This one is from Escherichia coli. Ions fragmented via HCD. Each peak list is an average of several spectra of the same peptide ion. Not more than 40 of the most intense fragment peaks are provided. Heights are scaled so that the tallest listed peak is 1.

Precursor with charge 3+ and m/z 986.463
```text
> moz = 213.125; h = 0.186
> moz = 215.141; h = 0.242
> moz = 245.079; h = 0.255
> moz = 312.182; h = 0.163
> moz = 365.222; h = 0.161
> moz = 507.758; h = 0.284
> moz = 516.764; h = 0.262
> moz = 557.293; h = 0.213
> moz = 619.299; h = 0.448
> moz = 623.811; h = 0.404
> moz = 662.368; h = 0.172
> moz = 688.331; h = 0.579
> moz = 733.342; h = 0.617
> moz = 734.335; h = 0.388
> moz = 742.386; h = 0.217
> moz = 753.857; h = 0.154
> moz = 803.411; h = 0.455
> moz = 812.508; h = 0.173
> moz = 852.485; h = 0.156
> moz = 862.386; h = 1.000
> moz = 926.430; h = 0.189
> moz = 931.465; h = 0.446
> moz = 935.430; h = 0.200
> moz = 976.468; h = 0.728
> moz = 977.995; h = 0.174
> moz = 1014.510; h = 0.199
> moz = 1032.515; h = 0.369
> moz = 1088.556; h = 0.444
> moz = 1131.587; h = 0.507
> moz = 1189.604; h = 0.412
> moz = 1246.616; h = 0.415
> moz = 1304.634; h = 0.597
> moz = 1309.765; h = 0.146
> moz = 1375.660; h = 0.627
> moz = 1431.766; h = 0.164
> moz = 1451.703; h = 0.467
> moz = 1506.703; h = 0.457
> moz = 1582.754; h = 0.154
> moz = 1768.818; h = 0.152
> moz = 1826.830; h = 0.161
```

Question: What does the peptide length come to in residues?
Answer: Peptide length = 25 residues.

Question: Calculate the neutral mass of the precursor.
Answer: The expression (m/z − 1.00728) × 3 evaluates to 2956.367 Da.

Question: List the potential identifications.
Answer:
1. RPFSSLDQTVDEMFDTLLENGSYHR: near certain, 99%

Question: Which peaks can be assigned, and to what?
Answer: y7 = 862.386; b12 = 1375.660; y6 = 733.342; y11 = 1304.634; b12^2 = 688.331; b10 = 1131.587; y12 = 1451.703; b13 = 1506.703; b7 = 803.411; y5 = 619.299; b8 = 931.465; y9 = 1088.556; b11 = 1246.616; y10 = 1189.604; b11^2 = 623.811; y6+i = 734.335; b9 = 1032.515; b9-H2O^2 = 507.758; b9^2 = 516.764; int DE = 245.079; int TL = 215.141; b5-H2O = 557.293; b16^2 = 935.430; b9-H2O = 1014.510; b16-H2O^2 = 926.430; y2 = 312.182; y15 = 1826.830; b13^2 = 753.857; y13 = 1582.754

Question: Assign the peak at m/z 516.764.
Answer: m/z 516.764, ion b9^2, the first 9 residues (RPFSSLDQT), charge 2+.

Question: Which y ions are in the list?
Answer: y2, y5, y6, y7, y9, y10, y11, y12, y13 and y15.

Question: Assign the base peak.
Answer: For m/z 862.386, the assignment is y7: the last 7 residues (ENGSYHR), charge 1+.

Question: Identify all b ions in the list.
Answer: b7, b8, b9, b10, b11, b12, b13 and b16.